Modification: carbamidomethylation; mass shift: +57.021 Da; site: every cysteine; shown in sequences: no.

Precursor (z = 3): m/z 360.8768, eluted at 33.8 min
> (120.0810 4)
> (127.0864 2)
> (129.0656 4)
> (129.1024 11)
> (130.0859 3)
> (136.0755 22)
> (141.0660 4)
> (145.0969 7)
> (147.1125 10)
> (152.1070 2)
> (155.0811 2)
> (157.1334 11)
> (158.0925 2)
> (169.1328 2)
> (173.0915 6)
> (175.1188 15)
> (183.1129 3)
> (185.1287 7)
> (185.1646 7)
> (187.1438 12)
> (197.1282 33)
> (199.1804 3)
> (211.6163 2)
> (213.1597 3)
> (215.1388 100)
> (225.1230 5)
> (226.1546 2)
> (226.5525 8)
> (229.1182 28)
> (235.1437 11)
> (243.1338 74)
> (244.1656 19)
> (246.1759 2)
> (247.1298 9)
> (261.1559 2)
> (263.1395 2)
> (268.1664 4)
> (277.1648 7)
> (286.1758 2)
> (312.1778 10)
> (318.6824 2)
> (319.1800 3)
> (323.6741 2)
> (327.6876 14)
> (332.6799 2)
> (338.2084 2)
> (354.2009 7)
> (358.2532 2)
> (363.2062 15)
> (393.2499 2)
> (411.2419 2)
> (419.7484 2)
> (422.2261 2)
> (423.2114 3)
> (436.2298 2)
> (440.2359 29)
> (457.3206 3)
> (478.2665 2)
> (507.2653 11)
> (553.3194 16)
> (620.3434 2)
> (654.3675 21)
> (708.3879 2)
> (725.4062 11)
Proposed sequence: ELLATIQHR, probability 99%
Modified residues: none
Monoisotopic mass: 1079.6087 Da
Precursor mass error: -0.2 ppm
Share of listed intensity explained: 61%
Bonds covered: 7 of 8
Protein match: 6-phosphofructokinase (Ferpe_1765, H9UE75)
Residues: 199-207
Taxon: Fervidobacterium pennivorans
Precursor neutral mass: 1079.609 Da
Order not fixed by the main ion series: E1-L2
Peak assignments:
> (120.0810 4) unassigned
> (127.0864 2) unassigned
> (129.0656 4) unassigned
> (129.1024 11) unassigned
> (130.0859 3) unassigned
> (136.0755 22) unassigned
> (141.0660 4) unassigned
> (145.0969 7) internal-AT-CO
> (147.1125 10) unassigned
> (152.1070 2) unassigned
> (155.0811 2) internal-AT-H2O
> (157.1334 11) internal-LA-CO
> (158.0925 2) y1-NH3
> (169.1328 2) unassigned
> (173.0915 6) internal-AT
> (175.1188 15) y1
> (183.1129 3) unassigned
> (185.1287 7) internal-LA
> (185.1646 7) unassigned
> (187.1438 12) unassigned
> (197.1282 33) unassigned
> (199.1804 3) unassigned
> (211.6163 2) unassigned
> (213.1597 3) unassigned
> (215.1388 100) a2
> (225.1230 5) b2-H2O
> (226.1546 2) unassigned
> (226.5525 8) unassigned
> (229.1182 28) unassigned
> (235.1437 11) unassigned
> (243.1338 74) b2
> (244.1656 19) unassigned
> (246.1759 2) unassigned
> (247.1298 9) unassigned
> (261.1559 2) unassigned
> (263.1395 2) unassigned
> (268.1664 4) internal-LAT-H2O
> (277.1648 7) y4^2
> (286.1758 2) internal-LAT
> (312.1778 10) y2
> (318.6824 2) y5-H2O^2
> (319.1800 3) unassigned
> (323.6741 2) unassigned
> (327.6876 14) y5^2
> (332.6799 2) unassigned
> (338.2084 2) b3-H2O
> (354.2009 7) y6-H2O^2
> (358.2532 2) unassigned
> (363.2062 15) y6^2
> (393.2499 2) unassigned
> (411.2419 2) unassigned
> (419.7484 2) y7^2
> (422.2261 2) y3-H2O
> (423.2114 3) y3-NH3
> (436.2298 2) unassigned
> (440.2359 29) y3
> (457.3206 3) unassigned
> (478.2665 2) unassigned
> (507.2653 11) unassigned
> (553.3194 16) y4
> (620.3434 2) unassigned
> (654.3675 21) y5
> (708.3879 2) unassigned
> (725.4062 11) y6

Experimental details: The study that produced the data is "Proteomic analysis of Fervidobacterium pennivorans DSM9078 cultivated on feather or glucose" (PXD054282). In terms of species, the sample is from Fervidobacterium pennivorans DSM 9078. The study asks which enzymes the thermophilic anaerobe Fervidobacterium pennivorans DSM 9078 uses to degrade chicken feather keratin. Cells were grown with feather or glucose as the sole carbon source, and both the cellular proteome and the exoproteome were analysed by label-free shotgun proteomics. Experimental condition: strain: DSM 9078; genome: CP003260. Digest: trypsin. Spectrometer: Orbitrap Exploris 480.